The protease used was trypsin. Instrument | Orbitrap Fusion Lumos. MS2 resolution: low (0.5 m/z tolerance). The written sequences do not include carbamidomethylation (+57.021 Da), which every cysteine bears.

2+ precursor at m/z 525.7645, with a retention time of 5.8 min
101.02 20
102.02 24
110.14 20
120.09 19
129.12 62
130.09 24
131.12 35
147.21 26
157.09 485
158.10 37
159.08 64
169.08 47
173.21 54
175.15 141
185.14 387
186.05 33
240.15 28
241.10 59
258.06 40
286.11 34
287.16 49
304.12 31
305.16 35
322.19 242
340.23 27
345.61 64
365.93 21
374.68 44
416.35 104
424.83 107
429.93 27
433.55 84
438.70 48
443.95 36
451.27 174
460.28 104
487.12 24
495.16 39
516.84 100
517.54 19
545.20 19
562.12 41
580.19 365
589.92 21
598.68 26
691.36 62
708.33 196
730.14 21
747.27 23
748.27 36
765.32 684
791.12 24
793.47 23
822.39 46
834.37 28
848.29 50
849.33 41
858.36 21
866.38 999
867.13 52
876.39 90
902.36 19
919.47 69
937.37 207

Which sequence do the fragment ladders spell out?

The neutral mass is 1049.514 Da for the 2+ precursor at m/z 525.7645.

For the y series, read from the C-terminus and start from water plus a proton (19.018):
y1 175.15: +156.13 = R
y2 322.19: +147.04 = F
y3 451.27: +129.08 = E
y4 580.19: +128.92 = E
y5 708.33: +128.14 = K/Q
y6 765.32: +56.99 = G
y7 866.38: +101.06 = T
y8 937.37: +70.99 = A
Step from the final y ion to the whole peptide (MH+): 113.15 = L/I

In the b series, reading runs from the N-terminus and begins at a proton (1.007):
b2 185.14: +184.13 = maybe A + L/I, or P + S; order not shown
b3 286.11: +100.97 = T
b? 876.39: +590.28 = a gap, not read here
Subtracting water and the last b ion from MH+: 156.12 = R

The sequence assigned to this spectrum is LATGQEEFR, and its computed mass is 1049.514 Da. Caveat: nothing in these steps tells L from I or K from Q.

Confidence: secure, 99%
Marked peaks: 866.38 (y7); 765.32 (y6); 157.09 (a2); 185.14 (b2); 580.19 (y4); 322.19 (y2); 937.37 (y8); 708.33 (y5); 451.27 (y3); 175.15 (y1); 424.83 (y7-H2O++); 460.28 (y8-H2O++); 516.84 (precursor-H2O++); 876.39 (b8); 433.55 (y7++); 919.47 (y8-H2O); 691.36 (y5-NH3); 748.27 (y6-NH3); 305.16 (y2-NH3); 286.11 (b3); 304.12 (y2-H2O); 747.27 (y6-H2O); 858.36 (b8-H2O); 120.09 (imm F)